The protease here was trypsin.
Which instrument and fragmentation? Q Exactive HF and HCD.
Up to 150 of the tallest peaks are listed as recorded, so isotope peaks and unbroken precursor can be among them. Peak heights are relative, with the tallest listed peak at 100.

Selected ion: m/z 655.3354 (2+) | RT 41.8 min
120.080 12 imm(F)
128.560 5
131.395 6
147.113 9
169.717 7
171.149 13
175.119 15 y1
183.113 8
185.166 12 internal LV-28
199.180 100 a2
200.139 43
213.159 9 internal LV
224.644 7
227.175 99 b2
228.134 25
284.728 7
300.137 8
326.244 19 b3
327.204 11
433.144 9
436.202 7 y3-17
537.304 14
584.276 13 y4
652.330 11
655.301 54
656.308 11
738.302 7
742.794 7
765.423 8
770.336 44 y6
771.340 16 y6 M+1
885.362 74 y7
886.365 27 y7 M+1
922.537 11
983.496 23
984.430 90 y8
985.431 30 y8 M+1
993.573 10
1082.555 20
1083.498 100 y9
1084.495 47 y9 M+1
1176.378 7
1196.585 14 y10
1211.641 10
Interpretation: ILVVDDAMFMR
Confidence: 0.99
Monoisotopic mass: 1308.6570 Da; Precursor mass error: -0.6 ppm; Bonds covered: 7 of 10